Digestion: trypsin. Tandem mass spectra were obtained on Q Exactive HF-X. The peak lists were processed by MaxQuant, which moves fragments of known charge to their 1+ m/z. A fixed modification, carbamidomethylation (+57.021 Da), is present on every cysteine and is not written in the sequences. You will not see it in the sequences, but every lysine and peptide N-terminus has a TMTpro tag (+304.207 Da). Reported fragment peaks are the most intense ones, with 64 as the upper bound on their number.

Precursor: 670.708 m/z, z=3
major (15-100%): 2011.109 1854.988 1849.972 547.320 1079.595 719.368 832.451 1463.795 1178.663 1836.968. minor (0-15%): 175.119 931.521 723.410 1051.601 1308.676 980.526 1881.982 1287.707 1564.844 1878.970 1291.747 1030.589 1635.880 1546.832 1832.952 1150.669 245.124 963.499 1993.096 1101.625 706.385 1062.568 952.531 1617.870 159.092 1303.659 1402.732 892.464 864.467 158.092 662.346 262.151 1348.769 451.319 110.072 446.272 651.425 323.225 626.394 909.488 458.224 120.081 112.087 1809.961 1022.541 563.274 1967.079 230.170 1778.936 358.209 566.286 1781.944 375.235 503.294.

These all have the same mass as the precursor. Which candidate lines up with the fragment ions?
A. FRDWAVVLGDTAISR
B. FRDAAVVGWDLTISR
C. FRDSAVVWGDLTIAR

FRDWAVVLGDTAISR, option A.

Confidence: firm, 99%
Annotated peaks: [(175.12, "y1"), (262.15, "y2"), (375.24, "y3"), (446.27, "y4"), (547.32, "y5"), (662.35, "y6"), (719.37, "y7"), (832.45, "y8"), (931.52, "y9"), (1030.59, "y10"), (1101.63, "y11"), (1287.71, "y12"), (1402.73, "y13"), (723.41, "b3"), (909.49, "b4"), (980.53, "b5"), (1079.60, "b6"), (1178.66, "b7"), (1291.75, "b8"), (1348.77, "b9"), (1463.80, "b10"), (1564.84, "b11"), (1635.88, "b12"), (158.09, "y1-NH3"), (245.12, "y2-NH3"), (358.21, "y3-NH3"), (706.39, "b3-NH3"), (892.46, "b4-NH3"), (963.50, "b5-NH3"), (1062.57, "b6-NH3"), (1546.83, "b11-H2O"), (1617.87, "b12-H2O"), (952.53, "a5"), (1051.60, "a6"), (1150.67, "a7"), (112.09, "imm. R-NH3"), (120.08, "imm. F"), (159.09, "imm. W")]